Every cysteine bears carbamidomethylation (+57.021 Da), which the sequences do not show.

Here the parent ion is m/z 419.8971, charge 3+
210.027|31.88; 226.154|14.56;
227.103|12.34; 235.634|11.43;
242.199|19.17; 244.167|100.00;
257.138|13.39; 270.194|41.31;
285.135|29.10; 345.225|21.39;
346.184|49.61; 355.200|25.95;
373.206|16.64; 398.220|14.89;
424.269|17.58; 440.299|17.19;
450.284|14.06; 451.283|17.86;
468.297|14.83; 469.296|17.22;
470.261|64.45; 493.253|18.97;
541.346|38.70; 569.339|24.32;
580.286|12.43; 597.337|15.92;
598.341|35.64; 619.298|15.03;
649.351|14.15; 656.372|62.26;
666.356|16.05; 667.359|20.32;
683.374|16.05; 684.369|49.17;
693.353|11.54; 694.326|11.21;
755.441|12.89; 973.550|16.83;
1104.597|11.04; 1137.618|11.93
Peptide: ASTDKVDPVLGR, probability 90%
Share of listed intensity explained: 14%
Bond coverage: 4 of 11
Protein: Small ribosomal subunit protein uS15m (MRPS28, P21771)
Species: Saccharomyces cerevisiae
Neutral mass: 1256.669 Da
Ion assignments:
mz,ion
345.225,y3
541.346,y5
656.372,y6
755.441,y7

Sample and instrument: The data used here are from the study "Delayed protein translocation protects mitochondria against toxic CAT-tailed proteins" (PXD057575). The material is from Saccharomyces cerevisiae. Sample details: material: cells; treatment: GFP-Trap pull-down of NS-mtGFP; medium: SLac-Ura with 0.5% galactose; time: 20 h growth; extract: on-bead tryptic digest. For digestion, trypsin was used. The instrument in this experiment was impact II. These are deconvoluted peaks, so an ion of higher charge, the precursor included, can appear at its 1+ m/z.